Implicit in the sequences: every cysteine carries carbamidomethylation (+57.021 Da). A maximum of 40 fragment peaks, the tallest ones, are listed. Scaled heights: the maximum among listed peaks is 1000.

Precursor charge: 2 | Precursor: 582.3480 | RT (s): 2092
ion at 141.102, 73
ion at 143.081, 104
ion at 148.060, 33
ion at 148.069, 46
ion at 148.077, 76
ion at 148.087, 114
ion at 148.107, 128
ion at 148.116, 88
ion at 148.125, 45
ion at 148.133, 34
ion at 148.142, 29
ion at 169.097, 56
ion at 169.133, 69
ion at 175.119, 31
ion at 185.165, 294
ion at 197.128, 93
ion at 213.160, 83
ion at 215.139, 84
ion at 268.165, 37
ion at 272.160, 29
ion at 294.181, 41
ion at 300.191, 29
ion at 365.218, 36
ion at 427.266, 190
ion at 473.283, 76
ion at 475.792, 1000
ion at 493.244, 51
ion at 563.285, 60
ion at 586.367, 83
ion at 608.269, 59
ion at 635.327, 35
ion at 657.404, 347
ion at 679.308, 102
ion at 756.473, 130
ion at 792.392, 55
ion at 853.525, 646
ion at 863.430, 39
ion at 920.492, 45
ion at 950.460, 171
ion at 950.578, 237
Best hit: AAAPPVAILNAR, very strong, 99%
Modifications: none | Chemical formula: C52H90N16O14 | Explained intensity: 65% | Bond coverage: 8 of 11 | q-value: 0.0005 | Observed mass: 1162.681 Da
Identified fragments:
mz,ion
175.119,y1
473.283,y4
586.367,y5
657.404,y6
756.473,y7
853.525,y8
427.266,y8++
950.578,y9
475.792,y9++
143.081,b2
141.102,internal AP-CO
169.097,internal AP
169.133,internal PV-CO
197.128,internal PV
268.165,internal PVA
294.181,internal PPV
365.218,internal APPV
Likely also present: VISALADMQSK, charge 2, m/z 581.81; its peaks: b2 213.160, b3 300.191, y4 493.244, y5 608.269, y6 679.308, y7 792.392, y8 863.430, y9 950.460

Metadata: Proteins were cut into peptides with trypsin. MS/MS acquired on Orbitrap Fusion.